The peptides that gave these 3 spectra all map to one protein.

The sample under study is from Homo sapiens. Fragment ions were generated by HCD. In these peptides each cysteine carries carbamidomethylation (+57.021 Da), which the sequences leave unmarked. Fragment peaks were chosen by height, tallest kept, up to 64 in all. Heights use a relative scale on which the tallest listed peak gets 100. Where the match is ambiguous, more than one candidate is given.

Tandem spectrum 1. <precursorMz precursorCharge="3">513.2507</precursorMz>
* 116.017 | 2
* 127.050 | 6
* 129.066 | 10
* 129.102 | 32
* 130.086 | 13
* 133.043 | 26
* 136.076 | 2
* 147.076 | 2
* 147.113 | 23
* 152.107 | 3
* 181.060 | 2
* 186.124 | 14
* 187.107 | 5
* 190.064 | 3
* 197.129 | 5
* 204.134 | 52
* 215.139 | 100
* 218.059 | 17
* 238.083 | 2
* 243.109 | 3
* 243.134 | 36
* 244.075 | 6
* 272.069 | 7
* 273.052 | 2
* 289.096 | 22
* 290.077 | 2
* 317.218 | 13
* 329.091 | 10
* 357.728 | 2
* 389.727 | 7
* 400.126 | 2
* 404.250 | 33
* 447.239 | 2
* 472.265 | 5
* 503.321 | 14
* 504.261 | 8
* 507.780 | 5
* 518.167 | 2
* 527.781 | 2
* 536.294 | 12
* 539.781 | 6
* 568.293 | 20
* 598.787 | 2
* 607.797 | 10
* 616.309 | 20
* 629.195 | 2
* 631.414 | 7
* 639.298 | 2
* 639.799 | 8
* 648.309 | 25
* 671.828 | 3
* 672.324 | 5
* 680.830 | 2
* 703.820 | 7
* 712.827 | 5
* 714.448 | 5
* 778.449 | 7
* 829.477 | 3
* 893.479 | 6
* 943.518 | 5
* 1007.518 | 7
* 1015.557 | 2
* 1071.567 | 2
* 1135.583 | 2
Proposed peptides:
1. LECGANDM[Oxidation]KVSLGK, 99%
What each peak is: 129.07 = int. GA, 129.10 = y1-H2O, 130.09 = y1-NH3, 133.04 = immonium C(cam), 147.11 = y1, 186.12 = y2-H2O, 187.11 = y2-NH3, 190.06 = int. CG-CO, 204.13 = y2, 215.14 = a2, 218.06 = int. CG, 243.11 = int. GAN, 243.13 = b2, 289.10 = int. CGA, 317.22 = y3, 357.73 = y7-CH4SO 2+, 389.73 = y7 2+, 404.25 = y4, 447.24 = y8 2+, 472.27 = y9-CH4SO 2+, 503.32 = y5, 504.26 = y9 2+, 507.78 = y10-CH4SO 2+, 536.29 = y11-CH4SO 2+, 539.78 = y10 2+, 568.29 = y11 2+, 616.31 = y12-CH4SO 2+, 631.41 = y6, 639.30 = y12-H2O 2+, 639.80 = y12-NH3 2+, 648.31 = y12 2+, 680.83 = y13-CH4SO 2+, 703.82 = y13-H2O 2+, 712.83 = y13 2+, 714.45 = y7-CH4SO, 778.45 = y7, 829.48 = y8-CH4SO, 893.48 = y8, 943.52 = y9-CH4SO, 1007.52 = y9, 1135.58 = y11

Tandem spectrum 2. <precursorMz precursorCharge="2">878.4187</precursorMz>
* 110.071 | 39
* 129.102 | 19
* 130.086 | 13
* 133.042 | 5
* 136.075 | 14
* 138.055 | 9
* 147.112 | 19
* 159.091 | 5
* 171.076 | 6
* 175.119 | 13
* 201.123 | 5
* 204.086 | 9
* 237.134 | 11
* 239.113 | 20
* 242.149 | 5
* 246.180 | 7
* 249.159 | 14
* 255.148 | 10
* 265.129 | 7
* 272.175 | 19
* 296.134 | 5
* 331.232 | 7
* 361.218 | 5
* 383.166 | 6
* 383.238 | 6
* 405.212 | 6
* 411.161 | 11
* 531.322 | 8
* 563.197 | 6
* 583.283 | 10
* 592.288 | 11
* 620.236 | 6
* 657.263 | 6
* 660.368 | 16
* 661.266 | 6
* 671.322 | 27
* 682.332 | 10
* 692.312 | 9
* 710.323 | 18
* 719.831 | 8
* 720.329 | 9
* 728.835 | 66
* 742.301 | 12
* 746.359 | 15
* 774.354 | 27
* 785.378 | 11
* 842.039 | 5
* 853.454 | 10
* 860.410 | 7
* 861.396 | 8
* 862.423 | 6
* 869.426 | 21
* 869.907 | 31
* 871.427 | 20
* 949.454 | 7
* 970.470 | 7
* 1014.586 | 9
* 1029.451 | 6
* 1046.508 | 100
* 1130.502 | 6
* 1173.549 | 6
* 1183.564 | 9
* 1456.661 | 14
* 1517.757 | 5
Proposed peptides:
1. WLN[Deamidated]GTHPSSDEGIVSR, 99%
What each peak is: 110.07 = immonium H, 159.09 = immonium W, 175.12 = y1, 239.11 = int. TH, 272.18 = a2, 296.13 = int. GTH, 361.22 = y3, 411.16 = int. N[Deamidated]GTH, 531.32 = y5, 583.28 = y11-H2O 2+, 592.29 = y11 2+, 660.37 = y6, 671.32 = y13 2+, 682.33 = a6, 692.31 = b6-H2O, 710.32 = b6, 719.83 = y14-H2O 2+, 720.33 = y14-H2O 2+ M+1, 728.84 = y14 2+, 785.38 = y15 2+, 862.42 = y8, 869.91 = prec-NH3 2+, 949.45 = y9, 1046.51 = y10, 1183.56 = y11, 1456.66 = y14

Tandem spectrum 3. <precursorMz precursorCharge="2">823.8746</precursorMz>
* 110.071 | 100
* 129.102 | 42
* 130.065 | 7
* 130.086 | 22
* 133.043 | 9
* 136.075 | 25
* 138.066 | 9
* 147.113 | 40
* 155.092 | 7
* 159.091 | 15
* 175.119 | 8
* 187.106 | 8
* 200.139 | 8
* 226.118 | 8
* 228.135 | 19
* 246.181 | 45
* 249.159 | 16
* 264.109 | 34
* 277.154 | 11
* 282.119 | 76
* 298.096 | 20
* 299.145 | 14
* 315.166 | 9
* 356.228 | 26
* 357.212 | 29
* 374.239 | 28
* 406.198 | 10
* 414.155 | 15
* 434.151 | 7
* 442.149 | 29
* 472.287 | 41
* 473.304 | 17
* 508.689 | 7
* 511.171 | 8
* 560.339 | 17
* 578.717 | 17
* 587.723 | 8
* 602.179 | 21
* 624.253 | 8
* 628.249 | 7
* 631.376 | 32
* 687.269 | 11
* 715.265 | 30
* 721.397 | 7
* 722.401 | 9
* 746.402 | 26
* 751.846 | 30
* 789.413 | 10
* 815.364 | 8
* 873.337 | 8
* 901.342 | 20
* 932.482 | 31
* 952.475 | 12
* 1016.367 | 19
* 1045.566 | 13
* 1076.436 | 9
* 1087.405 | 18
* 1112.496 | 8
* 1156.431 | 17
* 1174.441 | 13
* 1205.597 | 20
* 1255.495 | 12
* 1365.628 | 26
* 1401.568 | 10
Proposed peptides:
1. SGHCCLWDASVQVK, 99%
What each peak is: 110.07 = immonium H, 129.10 = y1-H2O, 130.09 = y1-NH3, 133.04 = immonium C(cam), 147.11 = y1, 159.09 = immonium W, 187.11 = int. SV, 200.14 = int. VQ-CO, 228.14 = int. VQ, 246.18 = y2, 264.11 = b3-H2O, 282.12 = b3, 298.10 = int. HC, 315.17 = int. SVQ, 356.23 = y3-H2O, 357.21 = y3-NH3, 374.24 = y3, 414.16 = a4, 434.15 = int. CCL, 442.15 = b4, 473.30 = y4, 508.69 = b8 2+, 560.34 = y5, 578.72 = b10-H2O 2+, 587.72 = b10 2+, 602.18 = b5, 628.25 = b11-H2O 2+, 631.38 = y6, 687.27 = a6, 715.27 = b6, 746.40 = y7, 751.85 = y12 2+, 815.36 = prec-NH3 2+, 901.34 = b7, 932.48 = y8, 1016.37 = b8, 1045.57 = y9, 1087.41 = b9, 1156.43 = b10-H2O, 1174.44 = b10, 1205.60 = y10, 1255.50 = b11-H2O, 1365.63 = y11, 1401.57 = b12

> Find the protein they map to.
Uromodulin (UMOD, P07911).

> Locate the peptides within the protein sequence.
WLNGTHPSSDEGIVSR (230-245), SGHCCLWDASVQVK (252-265), LECGANDMKVSLGK (333-346).

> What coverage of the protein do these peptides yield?
They cover 7% of the protein, 44 of its 640 residues.